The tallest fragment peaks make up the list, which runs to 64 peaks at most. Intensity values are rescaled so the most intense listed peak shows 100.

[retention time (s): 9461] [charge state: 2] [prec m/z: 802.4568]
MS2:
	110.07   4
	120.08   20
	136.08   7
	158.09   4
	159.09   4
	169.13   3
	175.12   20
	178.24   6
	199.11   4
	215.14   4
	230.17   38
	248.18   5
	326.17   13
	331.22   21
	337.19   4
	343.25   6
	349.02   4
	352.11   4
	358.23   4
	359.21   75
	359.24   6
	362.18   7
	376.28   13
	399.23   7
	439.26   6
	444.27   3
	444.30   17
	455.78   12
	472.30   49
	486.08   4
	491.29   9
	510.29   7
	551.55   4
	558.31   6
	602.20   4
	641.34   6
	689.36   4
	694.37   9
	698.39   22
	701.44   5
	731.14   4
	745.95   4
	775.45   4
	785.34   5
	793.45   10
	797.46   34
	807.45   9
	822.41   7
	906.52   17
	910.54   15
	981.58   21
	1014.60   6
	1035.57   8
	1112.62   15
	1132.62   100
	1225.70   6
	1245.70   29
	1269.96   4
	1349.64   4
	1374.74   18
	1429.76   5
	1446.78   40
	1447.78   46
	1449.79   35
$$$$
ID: (tmt)-ELPEVIAMLGFR - 0.99
Modifications: a TMT 6/10/11-plex tag on the N-terminus | Elemental formula: C71[13C]4H123N16[15N]O19S | Calculated monoisotopic mass: 1602.9006 Da | Precursor mass error: -1.0 ppm | Matched intensity: 65% | Protein: Catenin delta 1 (CTNND1, A0ABI8A0H2) | Organism: Felis catus | Measured neutral mass: 1602.899 Da | Residues the ladder does not order: G10-F11
Interpreted peaks:
imm. F: 120.08
y1-NH3: 158.09
y1: 175.12
intact tag: 230.17
PEV internal: 326.17
a1: 331.22
b1: 359.21
y3-NH3: 362.18
LPEV internal: 439.26
a2: 444.30
b2: 472.30
PEVIA internal: 510.29
PEVIAM internal: 641.34
y6: 694.37
b4: 698.39
p-H2O^2: 793.45
b5: 797.46
y7: 807.45
y8: 906.52
b6: 910.54
b7: 981.58
y9: 1035.57
b8: 1112.62
y10: 1132.62
b9: 1225.70
y11: 1245.70

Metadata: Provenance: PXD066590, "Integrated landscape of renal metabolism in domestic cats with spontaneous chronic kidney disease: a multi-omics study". The sample is from Felis catus. The sample: material: kidney medulla. Proteins were proteolysed with trypsin. MS/MS acquired on Orbitrap Fusion Lumos.